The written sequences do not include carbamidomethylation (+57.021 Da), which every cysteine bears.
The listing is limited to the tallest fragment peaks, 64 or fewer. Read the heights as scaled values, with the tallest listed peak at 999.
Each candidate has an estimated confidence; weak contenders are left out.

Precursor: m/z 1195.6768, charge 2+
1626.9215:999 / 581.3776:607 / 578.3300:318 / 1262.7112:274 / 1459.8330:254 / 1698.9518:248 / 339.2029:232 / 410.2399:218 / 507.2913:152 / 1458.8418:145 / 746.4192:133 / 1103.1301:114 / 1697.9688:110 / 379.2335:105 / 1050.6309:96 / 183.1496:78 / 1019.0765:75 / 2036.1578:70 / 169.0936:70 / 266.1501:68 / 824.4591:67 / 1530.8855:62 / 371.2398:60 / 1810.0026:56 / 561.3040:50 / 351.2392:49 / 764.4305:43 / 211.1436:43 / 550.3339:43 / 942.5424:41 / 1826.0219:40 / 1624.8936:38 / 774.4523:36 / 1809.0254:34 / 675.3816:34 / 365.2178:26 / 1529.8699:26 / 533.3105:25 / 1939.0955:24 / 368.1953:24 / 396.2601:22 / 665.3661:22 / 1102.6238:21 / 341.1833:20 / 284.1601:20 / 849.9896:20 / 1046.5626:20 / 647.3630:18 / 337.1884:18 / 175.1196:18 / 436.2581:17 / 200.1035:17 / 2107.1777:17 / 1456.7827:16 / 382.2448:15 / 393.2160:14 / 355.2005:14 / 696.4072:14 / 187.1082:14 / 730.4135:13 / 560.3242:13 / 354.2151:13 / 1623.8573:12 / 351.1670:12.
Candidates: {"SVPAPIQAPAPVPDLIGADPIPVR": "99%"}
Mods: none; Elemental formula: C110H180N28O31; Theoretical neutral mass: 2389.3369 Da; Share of listed intensity explained: 79%; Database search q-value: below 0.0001; Source protein: Arf-GAP domain-containing protein (SMACR_06317, A0A8S8ZWG4); Organism: Sordaria macrospora; Stretches of unproven order: S1-V2, P11-V12, P13-D14, G17-A18, P20-I21, P22-V23
Identified fragments:
1626.9215:999 (y(16)) / 581.3776:607 (y(5)) / 578.3300:318 (int. PAPIQA) / 1262.7112:274 (y(12)) / 1459.8330:254 (y(14) iso1) / 1698.9518:248 (unassigned) / 339.2029:232 (int. PIQ) / 410.2399:218 (int. APIQ) / 507.2913:152 (int. PAPIQ) / 1458.8418:145 (y(14)) / 746.4192:133 (b(8)-H2O) / 1103.1301:114 (unassigned) / 1697.9688:110 (y(17)) / 379.2335:105 (int. PAPI) / 1050.6309:96 (y(10)) / 183.1496:78 (int. PI-CO) / 1019.0765:75 (unassigned) / 2036.1578:70 (y(20)) / 169.0936:70 (unassigned) / 266.1501:68 (b(3)-H2O) / 824.4591:67 (y(8)) / 1530.8855:62 (unassigned) / 371.2398:60 (y(3)) / 1810.0026:56 (unassigned) / 561.3040:50 (unassigned) / 351.2392:49 (unassigned) / 764.4305:43 (b(8)) / 211.1436:43 (int. PI) / 550.3339:43 (unassigned) / 942.5424:41 (unassigned) / 1826.0219:40 (y(18)) / 1624.8936:38 (unassigned) / 774.4523:36 (unassigned) / 1809.0254:34 (unassigned) / 675.3816:34 (b(7)-H2O) / 365.2178:26 (int. VPAP) / 1529.8699:26 (y(15)) / 533.3105:25 (unassigned) / 1939.0955:24 (y(19)) / 368.1953:24 (int. QAPA) / 396.2601:22 (unassigned) / 665.3661:22 (unassigned) / 1102.6238:21 (y(22)(2+)) / 341.1833:20 (unassigned) / 284.1601:20 (b(3)) / 849.9896:20 (unassigned) / 1046.5626:20 (unassigned) / 647.3630:18 (unassigned) / 337.1884:18 (b(4)-H2O) / 175.1196:18 (y(1)) / 436.2581:17 (unassigned) / 200.1035:17 (int. QA) / 2107.1777:17 (y(21)) / 1456.7827:16 (unassigned) / 382.2448:15 (unassigned) / 393.2160:14 (unassigned) / 355.2005:14 (b(4)) / 696.4072:14 (y(6)) / 187.1082:14 (b(2)) / 730.4135:13 (unassigned) / 560.3242:13 (unassigned) / 354.2151:13 (y(3)-NH3) / 1623.8573:12 (unassigned) / 351.1670:12 (unassigned).

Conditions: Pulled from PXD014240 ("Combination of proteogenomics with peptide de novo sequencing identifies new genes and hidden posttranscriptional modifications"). Sample: Sordaria macrospora. Sample conditions: strain: R19027 (wild type); genotype: wild type; genome: PRJNA391581; material: mycelium; time: 7 days; medium: BMM liquid medium; method: trypsin digestion, pH 8. The protease here was trypsin.